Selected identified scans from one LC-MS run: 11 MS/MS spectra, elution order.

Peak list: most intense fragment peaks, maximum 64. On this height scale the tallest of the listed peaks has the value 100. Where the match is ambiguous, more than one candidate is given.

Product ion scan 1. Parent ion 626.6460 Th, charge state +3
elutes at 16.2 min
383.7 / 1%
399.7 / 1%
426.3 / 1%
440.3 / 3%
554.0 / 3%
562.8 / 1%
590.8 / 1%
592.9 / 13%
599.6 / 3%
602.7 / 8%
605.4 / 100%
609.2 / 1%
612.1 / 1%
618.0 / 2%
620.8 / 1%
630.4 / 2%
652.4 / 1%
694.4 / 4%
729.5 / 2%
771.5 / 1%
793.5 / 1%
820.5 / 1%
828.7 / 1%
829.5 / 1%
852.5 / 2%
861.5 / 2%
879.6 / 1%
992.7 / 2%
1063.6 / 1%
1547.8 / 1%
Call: [+229.1629]-TM[+15.9949]TDVVGNPEEERR
Probability correct: 90%
Modifications: a TMT 6/10/11-plex tag on the N-terminus and oxidation on M2
Calculated monoisotopic mass: 1876.9152 Da
Fragment ions:
mz,ion
592.9,y10²⁺
694.4,b4
1063.6,b8
852.5,b13²⁺

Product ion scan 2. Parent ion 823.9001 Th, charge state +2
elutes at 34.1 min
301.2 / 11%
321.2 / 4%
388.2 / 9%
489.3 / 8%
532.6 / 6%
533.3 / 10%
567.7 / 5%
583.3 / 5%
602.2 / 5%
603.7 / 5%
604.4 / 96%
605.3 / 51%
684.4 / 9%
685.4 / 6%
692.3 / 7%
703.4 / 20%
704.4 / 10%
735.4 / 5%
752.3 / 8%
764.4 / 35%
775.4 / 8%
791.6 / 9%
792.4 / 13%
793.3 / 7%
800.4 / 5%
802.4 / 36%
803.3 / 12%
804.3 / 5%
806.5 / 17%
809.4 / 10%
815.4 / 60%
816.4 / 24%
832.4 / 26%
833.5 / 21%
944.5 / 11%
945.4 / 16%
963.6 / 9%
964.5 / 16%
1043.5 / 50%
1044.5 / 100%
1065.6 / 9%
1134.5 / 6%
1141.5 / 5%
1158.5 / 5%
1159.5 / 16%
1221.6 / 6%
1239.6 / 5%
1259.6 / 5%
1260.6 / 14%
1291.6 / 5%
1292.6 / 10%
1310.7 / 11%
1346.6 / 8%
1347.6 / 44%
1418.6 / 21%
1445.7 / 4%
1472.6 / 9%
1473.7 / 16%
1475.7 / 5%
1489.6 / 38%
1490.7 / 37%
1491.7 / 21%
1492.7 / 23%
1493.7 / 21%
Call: [+229.1629]-ASTDVEMTSSAYR
Probability correct: 99%
Modifications: a TMT 6/10/11-plex tag on the N-terminus
Calculated monoisotopic mass: 1645.7820 Da
Fragment ions:
mz,ion
583.3,y5
684.4,y6
815.4,y7
944.5,y8
1043.5,y9
1158.5,y10
1259.6,y11
1346.6,y12
301.2,b1
388.2,b2
489.3,b3
604.4,b4
703.4,b5
832.4,b6
963.6,b7
1472.6,b12
321.2,y2-NH3
1141.5,y10-NH3
945.4,b7-H2O
1134.5,b9-NH3
1221.6,b10-NH3
1291.6,b11-H2O
605.3,b4+i
704.4,b5+i
816.4,y7+i

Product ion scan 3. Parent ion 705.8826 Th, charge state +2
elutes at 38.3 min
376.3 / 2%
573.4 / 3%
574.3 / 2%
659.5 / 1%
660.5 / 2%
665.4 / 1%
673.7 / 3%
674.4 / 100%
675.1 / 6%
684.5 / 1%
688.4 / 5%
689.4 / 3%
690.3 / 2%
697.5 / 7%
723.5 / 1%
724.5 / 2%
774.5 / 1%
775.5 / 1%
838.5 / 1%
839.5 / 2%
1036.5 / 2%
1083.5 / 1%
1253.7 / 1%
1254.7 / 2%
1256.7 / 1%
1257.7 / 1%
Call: [+229.1629]-VEDDISM[+15.9949]K[+229.1629]
Probability correct: 90%
Modifications: a TMT 6/10/11-plex tag on the N-terminus, oxidation on M7 and a TMT 6/10/11-plex tag on K8
Calculated monoisotopic mass: 1409.7478 Da
Fragment ions:
mz,ion
376.3,y1
573.4,b3
688.4,b4

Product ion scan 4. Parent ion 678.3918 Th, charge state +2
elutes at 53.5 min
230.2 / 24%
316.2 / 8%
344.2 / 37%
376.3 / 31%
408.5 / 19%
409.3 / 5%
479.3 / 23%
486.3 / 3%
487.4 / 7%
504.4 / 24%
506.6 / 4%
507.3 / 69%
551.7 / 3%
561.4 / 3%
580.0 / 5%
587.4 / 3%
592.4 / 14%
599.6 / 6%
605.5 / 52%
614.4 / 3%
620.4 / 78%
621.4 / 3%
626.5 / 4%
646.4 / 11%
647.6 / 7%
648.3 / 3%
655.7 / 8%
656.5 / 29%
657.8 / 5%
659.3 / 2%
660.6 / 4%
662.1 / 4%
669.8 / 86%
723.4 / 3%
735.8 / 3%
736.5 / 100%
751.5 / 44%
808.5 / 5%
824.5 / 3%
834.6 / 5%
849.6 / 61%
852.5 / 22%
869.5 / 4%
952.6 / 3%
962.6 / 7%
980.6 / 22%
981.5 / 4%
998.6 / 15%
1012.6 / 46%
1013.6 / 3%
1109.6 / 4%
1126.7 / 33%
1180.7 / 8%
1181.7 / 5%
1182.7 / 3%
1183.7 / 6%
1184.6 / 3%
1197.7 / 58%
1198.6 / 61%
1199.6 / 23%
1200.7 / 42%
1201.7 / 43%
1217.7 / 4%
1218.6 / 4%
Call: [+229.1629]-NYIMTQK[+229.1629]
Probability correct: 99%
Modifications: a TMT 6/10/11-plex tag on the N-terminus and a TMT 6/10/11-plex tag on K7
Calculated monoisotopic mass: 1354.7685 Da
Fragment ions:
mz,ion
376.3,y1
504.4,y2
605.5,y3
736.5,y4
849.6,y5
1012.6,y6
344.2,b1
507.3,b2
620.4,b3
751.5,b4
852.5,b5
980.6,b6
486.3,y2-H2O
487.4,y2-NH3
587.4,y3-H2O
834.6,b5-H2O
962.6,b6-H2O
316.2,a1
479.3,a2
592.4,a3
723.4,a4
824.5,a5
952.6,a6
669.8,parent-H2O²⁺
621.4,b3+i
981.5,b6+i
1013.6,y6+i

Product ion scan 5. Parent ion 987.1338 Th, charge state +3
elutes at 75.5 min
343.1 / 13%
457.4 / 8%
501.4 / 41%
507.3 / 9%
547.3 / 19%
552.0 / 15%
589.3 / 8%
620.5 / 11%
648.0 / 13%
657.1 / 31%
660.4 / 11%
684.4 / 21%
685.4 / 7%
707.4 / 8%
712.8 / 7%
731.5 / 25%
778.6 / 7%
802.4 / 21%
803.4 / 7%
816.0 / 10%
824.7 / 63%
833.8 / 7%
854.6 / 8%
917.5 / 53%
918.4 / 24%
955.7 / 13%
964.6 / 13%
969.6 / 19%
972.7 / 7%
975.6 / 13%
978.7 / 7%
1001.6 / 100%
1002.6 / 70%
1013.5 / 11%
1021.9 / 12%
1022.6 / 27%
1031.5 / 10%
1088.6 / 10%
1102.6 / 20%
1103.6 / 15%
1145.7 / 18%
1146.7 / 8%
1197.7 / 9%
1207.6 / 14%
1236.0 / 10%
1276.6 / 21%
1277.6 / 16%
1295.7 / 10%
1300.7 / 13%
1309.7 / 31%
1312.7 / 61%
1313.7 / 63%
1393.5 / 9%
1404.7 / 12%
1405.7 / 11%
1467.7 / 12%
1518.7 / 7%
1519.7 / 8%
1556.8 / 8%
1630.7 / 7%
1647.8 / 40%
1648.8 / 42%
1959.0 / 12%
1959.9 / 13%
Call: [+229.1629]-TEEAAADGGGGMQNEPLTPGYHGFPAR
Probability correct: 99%
Modifications: a TMT 6/10/11-plex tag on the N-terminus
Calculated monoisotopic mass: 2958.3769 Da
Fragment ions:
mz,ion
547.3,y5
684.4,y6
1001.6,y9
501.4,y9²⁺
1102.6,y10
552.0,y10²⁺
1312.7,y12
657.1,y12²⁺
778.6,y14²⁺
1021.9,y20²⁺
589.3,b3
660.4,b4
731.5,b5
802.4,b6
917.5,b7
1031.5,b9
1088.6,b10
1145.7,b11
1276.6,b12
1404.7,b13
1518.7,b14
1647.8,b15
824.7,b15²⁺
1959.0,b18
1236.0,b23²⁺
1393.5,b26²⁺
1197.7,y11-H2O
1295.7,y12-NH3
1630.7,b15-NH3
685.4,y6+i
803.4,b6+i
918.4,b7+i
1002.6,y9+i
1103.6,y10+i
1146.7,b11+i
1277.6,b12+i
1313.7,y12+i
1405.7,b13+i
1519.7,b14+i
1648.8,b15+i
1959.9,b18+i

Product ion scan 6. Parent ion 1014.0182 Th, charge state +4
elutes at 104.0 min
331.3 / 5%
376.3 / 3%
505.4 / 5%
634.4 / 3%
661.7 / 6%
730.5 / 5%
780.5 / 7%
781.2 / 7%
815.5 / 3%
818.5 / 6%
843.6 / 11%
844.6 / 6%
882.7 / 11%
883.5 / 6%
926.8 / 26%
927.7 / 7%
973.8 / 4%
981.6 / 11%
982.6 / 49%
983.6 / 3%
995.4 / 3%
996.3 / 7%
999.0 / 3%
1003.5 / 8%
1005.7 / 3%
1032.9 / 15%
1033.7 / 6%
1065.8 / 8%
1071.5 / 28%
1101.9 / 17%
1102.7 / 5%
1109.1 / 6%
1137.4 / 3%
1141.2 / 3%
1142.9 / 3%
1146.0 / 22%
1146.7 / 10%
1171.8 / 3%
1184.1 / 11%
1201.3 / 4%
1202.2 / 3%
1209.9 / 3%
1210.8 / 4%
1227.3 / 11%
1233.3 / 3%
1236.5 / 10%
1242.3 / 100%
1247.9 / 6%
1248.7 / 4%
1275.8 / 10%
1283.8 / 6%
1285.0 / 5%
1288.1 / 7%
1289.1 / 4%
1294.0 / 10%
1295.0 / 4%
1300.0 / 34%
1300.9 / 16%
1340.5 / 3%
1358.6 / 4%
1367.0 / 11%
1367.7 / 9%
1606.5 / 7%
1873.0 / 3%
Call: [+229.1629]-TPNSTLPPAGRPSEEPEPDYEAIQTLNREEEK[+229.1629]
Probability correct: 99%
Modifications: a TMT 6/10/11-plex tag on the N-terminus and a TMT 6/10/11-plex tag on K32
Calculated monoisotopic mass: 4052.0380 Da
Fragment ions:
mz,ion
376.3,y1
505.4,y2
634.4,y3
780.5,y11²⁺
926.8,y13²⁺
1146.0,y17²⁺
1367.0,y21²⁺
982.6,y23³⁺
331.3,b1
730.5,b5
843.6,b6
882.7,b15²⁺
995.4,b17²⁺
1101.9,b19²⁺
815.5,a6
844.6,b6+i

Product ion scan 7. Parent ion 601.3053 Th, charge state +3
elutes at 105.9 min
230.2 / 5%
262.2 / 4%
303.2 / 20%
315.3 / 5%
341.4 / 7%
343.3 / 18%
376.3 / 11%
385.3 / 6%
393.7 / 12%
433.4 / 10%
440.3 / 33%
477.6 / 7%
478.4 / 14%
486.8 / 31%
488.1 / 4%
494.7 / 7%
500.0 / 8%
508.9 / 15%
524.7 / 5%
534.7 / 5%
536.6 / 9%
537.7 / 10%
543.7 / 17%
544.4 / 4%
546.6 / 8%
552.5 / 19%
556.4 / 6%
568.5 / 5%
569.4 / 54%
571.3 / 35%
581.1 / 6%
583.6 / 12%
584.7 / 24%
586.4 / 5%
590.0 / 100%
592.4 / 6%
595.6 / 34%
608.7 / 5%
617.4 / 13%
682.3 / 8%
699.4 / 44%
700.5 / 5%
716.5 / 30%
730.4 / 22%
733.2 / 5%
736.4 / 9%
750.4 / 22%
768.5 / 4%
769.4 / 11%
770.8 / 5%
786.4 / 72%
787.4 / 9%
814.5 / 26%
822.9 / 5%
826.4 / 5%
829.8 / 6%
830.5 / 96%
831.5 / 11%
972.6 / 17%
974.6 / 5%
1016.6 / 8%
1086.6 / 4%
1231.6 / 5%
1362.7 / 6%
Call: [+229.1629]-IPEFNWSQMHQR
Probability correct: 99%
Modifications: a TMT 6/10/11-plex tag on the N-terminus
Calculated monoisotopic mass: 1800.8933 Da
Fragment ions:
mz,ion
303.2,y2
440.3,y3
571.3,y4
699.4,y5
786.4,y6
393.7,y6²⁺
972.6,y7
486.8,y7²⁺
1086.6,y8
617.4,y9²⁺
730.4,y11²⁺
343.3,b1
569.4,b3
716.5,b4
830.5,b5
1016.6,b6
508.9,b6²⁺
552.5,b7²⁺
1231.6,b8
750.4,b10²⁺
814.5,b11²⁺
768.5,y6-H2O
769.4,y6-NH3
315.3,a1
595.6,parent-H2O³⁺
700.5,y5+i
787.4,y6+i
831.5,b5+i

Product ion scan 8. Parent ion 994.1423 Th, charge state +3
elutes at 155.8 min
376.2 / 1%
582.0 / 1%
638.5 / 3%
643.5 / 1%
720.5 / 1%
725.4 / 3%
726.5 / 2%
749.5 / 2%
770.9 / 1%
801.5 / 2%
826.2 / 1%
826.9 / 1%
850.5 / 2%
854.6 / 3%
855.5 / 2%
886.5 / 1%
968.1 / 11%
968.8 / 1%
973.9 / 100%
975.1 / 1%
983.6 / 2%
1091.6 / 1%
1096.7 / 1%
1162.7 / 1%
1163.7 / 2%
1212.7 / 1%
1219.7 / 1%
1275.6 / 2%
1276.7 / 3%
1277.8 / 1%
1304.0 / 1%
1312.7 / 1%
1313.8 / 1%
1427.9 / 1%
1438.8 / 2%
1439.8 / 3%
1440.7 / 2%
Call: [+229.1629]-VSNISADDMLYTETDLEESM[+15.9949]DK[+229.1629]
Probability correct: 90%
Modifications: a TMT 6/10/11-plex tag on the N-terminus, oxidation on M20 and a TMT 6/10/11-plex tag on K22
Calculated monoisotopic mass: 2979.3982 Da
Fragment ions:
mz,ion
638.5,y3
725.4,y4
854.6,y5
1275.6,b10
1438.8,b11
855.5,y5+i

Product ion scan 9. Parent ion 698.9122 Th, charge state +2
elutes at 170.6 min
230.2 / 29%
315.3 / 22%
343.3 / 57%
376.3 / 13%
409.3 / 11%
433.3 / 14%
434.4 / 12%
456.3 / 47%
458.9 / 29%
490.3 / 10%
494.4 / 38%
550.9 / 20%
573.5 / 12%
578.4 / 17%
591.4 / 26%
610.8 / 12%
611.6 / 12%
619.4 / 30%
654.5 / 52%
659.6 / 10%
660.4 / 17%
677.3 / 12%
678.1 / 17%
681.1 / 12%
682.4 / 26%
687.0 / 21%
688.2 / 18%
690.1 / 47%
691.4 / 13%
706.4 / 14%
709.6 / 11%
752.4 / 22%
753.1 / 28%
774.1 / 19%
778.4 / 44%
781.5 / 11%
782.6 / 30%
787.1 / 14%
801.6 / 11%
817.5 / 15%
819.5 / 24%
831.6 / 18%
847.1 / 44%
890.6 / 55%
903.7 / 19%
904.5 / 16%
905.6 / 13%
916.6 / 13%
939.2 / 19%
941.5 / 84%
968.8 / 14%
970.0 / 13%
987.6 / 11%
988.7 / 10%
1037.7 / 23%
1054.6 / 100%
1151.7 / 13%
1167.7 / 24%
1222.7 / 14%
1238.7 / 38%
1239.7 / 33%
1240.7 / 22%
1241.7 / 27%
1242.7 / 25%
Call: [+229.1629]-LLYSLAFNAR
Probability correct: 99%
Modifications: a TMT 6/10/11-plex tag on the N-terminus
Calculated monoisotopic mass: 1395.8077 Da
Fragment ions:
mz,ion
578.4,y5
691.4,y6
778.4,y7
941.5,y8
1054.6,y9
343.3,b1
456.3,b2
619.4,b3
706.4,b4
819.5,b5
890.6,b6
1037.7,b7
1151.7,b8
1222.7,b9
801.6,b5-H2O
315.3,a1
591.4,a3
690.1,parent-H2O²⁺

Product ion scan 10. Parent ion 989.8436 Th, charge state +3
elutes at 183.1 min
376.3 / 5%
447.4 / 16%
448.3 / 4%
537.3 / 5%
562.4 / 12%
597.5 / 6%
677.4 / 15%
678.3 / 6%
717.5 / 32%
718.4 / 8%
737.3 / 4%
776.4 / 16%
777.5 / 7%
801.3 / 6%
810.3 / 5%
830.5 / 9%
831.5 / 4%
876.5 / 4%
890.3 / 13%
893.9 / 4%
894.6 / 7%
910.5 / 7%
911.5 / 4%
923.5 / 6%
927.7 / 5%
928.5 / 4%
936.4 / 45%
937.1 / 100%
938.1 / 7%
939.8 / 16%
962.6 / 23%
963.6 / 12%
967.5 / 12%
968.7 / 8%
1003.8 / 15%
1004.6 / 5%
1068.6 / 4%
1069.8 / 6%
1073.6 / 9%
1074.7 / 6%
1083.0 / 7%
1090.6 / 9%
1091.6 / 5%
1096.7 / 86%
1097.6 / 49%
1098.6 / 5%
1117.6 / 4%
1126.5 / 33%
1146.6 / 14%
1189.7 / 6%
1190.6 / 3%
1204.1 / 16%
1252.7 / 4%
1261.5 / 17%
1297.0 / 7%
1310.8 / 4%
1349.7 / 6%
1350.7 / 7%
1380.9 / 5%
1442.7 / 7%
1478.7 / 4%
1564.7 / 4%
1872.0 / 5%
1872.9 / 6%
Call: [+229.1629]-MQLDLHEPPLSQC[+57.0215]VQWVDDAK[+229.1629]
Probability correct: 99%
Modifications: a TMT 6/10/11-plex tag on the N-terminus, carbamidomethylation on C13 and a TMT 6/10/11-plex tag on K21
Calculated monoisotopic mass: 2966.5036 Da
Fragment ions:
mz,ion
376.3,y1
447.4,y2
562.4,y3
677.4,y4
776.4,y5
962.6,y6
1090.6,y7
1189.7,y8
1349.7,y9
1564.7,y11
1872.0,y14
936.4,y14²⁺
1069.8,y16²⁺
1126.5,y17²⁺
717.5,b4
830.5,b5
967.5,b6
597.5,b8²⁺
890.3,b13²⁺
939.8,b14²⁺
1003.8,b15²⁺
1204.1,b18²⁺
1261.5,b19²⁺
1073.6,y7-NH3
927.7,y14-H2O²⁺
1068.6,a7
1096.7,b16²⁺ or b7
448.3,y2+i
678.3,y4+i
718.4,b4+i
777.5,y5+i
831.5,b5+i
963.6,y6+i
968.7,b6+i
1074.7,y7-NH3+i
1091.6,y7+i
1190.6,y8+i
1350.7,y9+i
1872.9,y14+i

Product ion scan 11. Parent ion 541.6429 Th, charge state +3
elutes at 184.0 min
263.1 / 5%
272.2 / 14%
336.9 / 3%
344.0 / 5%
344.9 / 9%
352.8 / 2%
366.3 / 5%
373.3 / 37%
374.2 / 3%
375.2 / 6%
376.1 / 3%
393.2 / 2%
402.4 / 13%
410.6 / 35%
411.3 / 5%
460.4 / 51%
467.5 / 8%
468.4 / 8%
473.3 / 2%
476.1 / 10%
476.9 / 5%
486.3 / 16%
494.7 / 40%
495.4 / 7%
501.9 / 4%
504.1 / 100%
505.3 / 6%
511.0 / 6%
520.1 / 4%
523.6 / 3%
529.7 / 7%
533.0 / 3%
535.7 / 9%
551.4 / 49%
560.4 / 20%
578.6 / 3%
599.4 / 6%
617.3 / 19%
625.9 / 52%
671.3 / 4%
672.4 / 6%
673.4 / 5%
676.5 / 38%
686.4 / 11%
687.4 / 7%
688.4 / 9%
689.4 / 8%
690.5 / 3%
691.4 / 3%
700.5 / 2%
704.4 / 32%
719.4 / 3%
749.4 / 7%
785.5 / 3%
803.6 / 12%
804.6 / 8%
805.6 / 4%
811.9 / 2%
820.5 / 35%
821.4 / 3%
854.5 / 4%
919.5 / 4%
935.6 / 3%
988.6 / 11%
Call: [+229.1629]-FLSTAAVSLMTPR
Probability correct: 99%
Modifications: a TMT 6/10/11-plex tag on the N-terminus
Calculated monoisotopic mass: 1621.9065 Da
Fragment ions:
mz,ion
272.2,y2
373.3,y3
617.3,y5
704.4,y6
352.8,y6²⁺
803.6,y7
402.4,y7²⁺
473.3,y9²⁺
749.4,b5
820.5,b6
410.6,b6²⁺
919.5,b7
460.4,b7²⁺
560.4,b9²⁺
625.9,b10²⁺
676.5,b11²⁺
486.3,y4-H2O
599.4,y5-H2O
686.4,y6-H2O
785.5,y7-H2O
988.6,b8-H2O
494.7,b8-H2O²⁺
551.4,b9-H2O²⁺
504.1,b8²⁺ or y4
535.7,parent-H2O³⁺
374.2,y3+i
804.6,y7+i
821.4,b6+i

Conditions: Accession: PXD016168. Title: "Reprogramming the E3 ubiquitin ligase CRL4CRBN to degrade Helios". Sample: Homo sapiens. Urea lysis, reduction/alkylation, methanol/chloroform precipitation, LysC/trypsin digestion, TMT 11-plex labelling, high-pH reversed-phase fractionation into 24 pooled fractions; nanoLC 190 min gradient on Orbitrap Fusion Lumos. Recorded for this sample: run type: fraction series; strain: Jurkat; material: cells; health: T-cell acute lymphoblastic leukemia cell line; time: 4 hours; tmt channels: vehicle (DMSO) x3, ALV1 1 µM, ALV2 1 µM; fraction: 10. Digestion of the proteins employed trypsin. Fragment spectra were generated by CID and measured on Orbitrap Fusion Lumos. Expect fragment mass errors of up to 0.5 m/z.